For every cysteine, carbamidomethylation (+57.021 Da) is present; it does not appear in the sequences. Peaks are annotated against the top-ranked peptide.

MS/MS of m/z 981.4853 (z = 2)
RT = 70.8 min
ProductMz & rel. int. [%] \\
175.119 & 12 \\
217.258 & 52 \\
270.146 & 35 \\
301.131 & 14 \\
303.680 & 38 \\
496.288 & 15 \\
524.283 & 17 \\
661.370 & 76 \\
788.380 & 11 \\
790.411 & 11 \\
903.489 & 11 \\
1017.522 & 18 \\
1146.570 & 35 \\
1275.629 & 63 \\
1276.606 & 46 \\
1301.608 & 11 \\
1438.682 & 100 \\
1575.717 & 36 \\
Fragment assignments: y1 +R at 175.119, y5 at 661.370, y6 +E at 790.411, y7 +L at 903.489, y8 +N at 1017.522, y9 +E at 1146.570, y10 +E at 1275.629, y11 +Y at 1438.682, y12 +H at 1575.717, y12++ at 788.380, b5 at 524.283, b11 at 1301.608, b3-H2O at 270.146, a5 at 496.288, internal HY at 301.131
Leading candidate: LSSVHYEENLEPFIER
Confidence: 0.99
Modified residues: none
Calculated mass: 1960.9531 Da
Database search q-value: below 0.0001
From protein: Mannitol-1-phosphate 5-dehydrogenase (mtlD, Q02418)
Protein positions: 197-212
Taxon: Streptococcus mutans
Neutral mass: 1960.956 Da
Order taken from the database: L1-V4, P12-E15

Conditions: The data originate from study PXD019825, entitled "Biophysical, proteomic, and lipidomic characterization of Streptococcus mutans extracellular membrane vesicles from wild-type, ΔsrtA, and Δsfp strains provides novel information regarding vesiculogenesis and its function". Origin (species): Streptococcus mutans serotype C. Conditions of this sample: material: cytoplasmic membrane; medium: Terleckyj defined medium; genotype: wild type. Proteins were proteolysed with trypsin. Instrument of acquisition: Q Exactive HF.